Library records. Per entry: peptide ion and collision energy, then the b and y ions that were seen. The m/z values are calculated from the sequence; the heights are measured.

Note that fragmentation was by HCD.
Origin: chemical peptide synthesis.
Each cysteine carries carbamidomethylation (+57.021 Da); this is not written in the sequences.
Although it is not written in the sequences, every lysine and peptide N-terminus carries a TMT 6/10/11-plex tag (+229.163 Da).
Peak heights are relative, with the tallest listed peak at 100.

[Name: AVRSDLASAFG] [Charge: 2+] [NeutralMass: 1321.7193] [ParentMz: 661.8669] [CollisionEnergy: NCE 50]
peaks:
223.108(22) (y2)
301.207(44) (b1)
379.722(100) (b5^2+)
400.276(32) (b2)
436.264(9) (b6^2+)
471.782(5) (b7^2+)
556.377(3) (b3)
643.409(3) (b4)
758.436(17) (b5)
871.520(3) (b6)
942.557(2) (b7)
1029.589(1) (b8)

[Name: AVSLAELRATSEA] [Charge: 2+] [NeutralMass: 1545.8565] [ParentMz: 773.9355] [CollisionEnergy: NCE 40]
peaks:
219.098(2) (y2)
301.207(100) (b1)
306.130(4) (y3)
400.276(42) (b2)
487.308(41) (b3)
535.332(19) (b8^2+)
600.392(40) (b4)
621.374(2) (b10^2+)
634.315(8) (y6)
664.890(3) (b11^2+)
671.429(55) (b5)
729.412(14) (b12^2+)
747.400(57) (y7)
800.472(78) (b6)
876.442(7) (y8)
913.556(15) (b7)
947.479(12) (y9)
1060.563(9) (y10)
1147.595(26) (y11)
1246.664(20) (y12)

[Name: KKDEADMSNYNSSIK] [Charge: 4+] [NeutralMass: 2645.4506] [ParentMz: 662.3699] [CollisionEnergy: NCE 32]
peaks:
245.184(1) (y2^2+)
353.909(4) (b3^3+)
376.276(53) (y1)
396.923(2) (b4^3+)
458.945(19) (b6^3+)
489.360(32) (y2)
502.625(4) (b7^3+)
530.360(8) (b3^2+)
531.636(10) (b8^3+)
569.650(34) (b9^3+)
576.392(33) (y3)
594.881(3) (b4^2+)
624.004(20) (b10^3+)
630.400(1) (b5^2+)
662.019(100) (b11^3+)
663.424(31) (y4)
687.913(20) (b6^2+)
691.029(12) (b12^3+)
753.434(9) (b7^2+)
777.467(19) (y5)
796.950(13) (b8^2+)
853.971(67) (b9^2+)
935.503(17) (b10^2+)
940.530(2) (y6)
992.524(8) (b11^2+)
1036.040(2) (b12^2+)
1079.556(2) (b13^2+)